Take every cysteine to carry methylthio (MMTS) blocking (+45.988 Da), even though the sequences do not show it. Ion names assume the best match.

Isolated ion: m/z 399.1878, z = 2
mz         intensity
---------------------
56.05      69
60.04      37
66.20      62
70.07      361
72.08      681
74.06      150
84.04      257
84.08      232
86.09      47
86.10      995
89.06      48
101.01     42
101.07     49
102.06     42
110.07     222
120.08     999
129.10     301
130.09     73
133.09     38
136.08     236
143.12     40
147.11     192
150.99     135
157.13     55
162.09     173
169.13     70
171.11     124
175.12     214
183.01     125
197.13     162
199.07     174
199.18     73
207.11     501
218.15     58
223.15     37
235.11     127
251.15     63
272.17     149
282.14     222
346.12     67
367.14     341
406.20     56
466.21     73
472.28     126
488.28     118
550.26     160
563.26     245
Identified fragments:
* 147.11 = y1 +K
* 218.15 = y2 +A
* 367.14 = y3 +C
* 466.21 = y4 +V
* 563.26 = y5 +P
* 282.14 = y5++
* 235.11 = b2 +FS
* 129.10 = y1-H2O
* 130.09 = y1-NH3
* 207.11 = a2
* 169.13 = PV-CO internal
* 197.13 = PV internal
* 346.12 = PVC internal
* 60.04 = imm. S
* 70.07 = imm. P
* 72.08 = imm. V
* 84.08 = imm. K-NH3
* 120.08 = imm. F
ID: FSPVCAK
Conf.: 98%
Modifications: only the fixed ones
Molecular formula: C35H56N8O9S2
Theoretical neutral mass: 796.3612 Da
Precursor mass error: -0.2 ppm
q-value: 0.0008

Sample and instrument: The sample originates from Saccharomyces cerevisiae. Conditions of this sample: material: whole cell lysate, affinity pulldown eluate; medium: YPD; time: mid-exponential phase. Proteins were proteolysed with trypsin. MS used: Q Exactive.